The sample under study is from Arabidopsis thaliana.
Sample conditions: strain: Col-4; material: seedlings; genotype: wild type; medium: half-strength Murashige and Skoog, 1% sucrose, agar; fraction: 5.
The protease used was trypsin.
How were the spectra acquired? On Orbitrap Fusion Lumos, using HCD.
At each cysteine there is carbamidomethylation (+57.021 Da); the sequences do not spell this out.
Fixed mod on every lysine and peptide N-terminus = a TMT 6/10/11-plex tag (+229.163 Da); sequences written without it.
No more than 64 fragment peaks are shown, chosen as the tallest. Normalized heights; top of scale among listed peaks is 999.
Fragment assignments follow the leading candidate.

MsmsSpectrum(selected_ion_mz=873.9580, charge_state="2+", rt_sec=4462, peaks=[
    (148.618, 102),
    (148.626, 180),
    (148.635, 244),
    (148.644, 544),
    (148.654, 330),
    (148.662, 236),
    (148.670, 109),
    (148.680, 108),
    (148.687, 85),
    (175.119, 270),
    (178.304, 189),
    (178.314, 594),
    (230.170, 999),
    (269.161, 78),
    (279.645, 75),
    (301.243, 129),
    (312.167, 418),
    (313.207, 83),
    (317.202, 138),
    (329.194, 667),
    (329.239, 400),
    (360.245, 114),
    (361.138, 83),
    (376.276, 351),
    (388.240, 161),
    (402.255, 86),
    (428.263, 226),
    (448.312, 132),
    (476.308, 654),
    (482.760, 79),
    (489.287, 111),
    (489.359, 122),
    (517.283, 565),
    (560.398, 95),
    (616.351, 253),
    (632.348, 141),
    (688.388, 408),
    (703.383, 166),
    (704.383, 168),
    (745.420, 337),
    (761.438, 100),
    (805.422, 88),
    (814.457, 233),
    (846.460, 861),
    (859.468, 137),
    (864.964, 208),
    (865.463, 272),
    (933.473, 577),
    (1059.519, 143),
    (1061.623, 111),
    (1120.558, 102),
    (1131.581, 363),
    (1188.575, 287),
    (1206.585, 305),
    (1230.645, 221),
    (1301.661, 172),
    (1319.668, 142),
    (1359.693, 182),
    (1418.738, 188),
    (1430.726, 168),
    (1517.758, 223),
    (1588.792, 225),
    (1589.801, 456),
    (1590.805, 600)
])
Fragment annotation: 175.119: y(1) +R; 329.194: y(3) +PG; 428.263: y(4) +V; 814.457: y(7) +WSI; 1131.581: y(10) +STE; 1230.645: y(11) +V; 1359.693: y(12) +E; 1430.726: y(13) +A; 317.202: b(1) +S; 388.240: b(2) +A; 517.283: b(3) +E; 616.351: b(4) +V; 703.383: b(5) +S; 933.473: b(7) +TE; 1206.585: b(9) +WS; 1319.668: b(10) +I; 1418.738: b(11) +V; 312.167: y(3)-NH3; 1188.575: b(9)-H2O; 1301.661: b(10)-H2O; 360.245: a(2); 489.287: a(3); 864.964: p-H2O++; 230.170: whole tag; 865.463: p-H2O++ 13C
Candidate peptides:
* SAEVSTEWSIVPGR (confidence 0.90)
Mods: only the fixed ones; Chemical formula: C74[13C]4H124N19[15N]O25; Calculated monoisotopic mass: 1745.9151 Da; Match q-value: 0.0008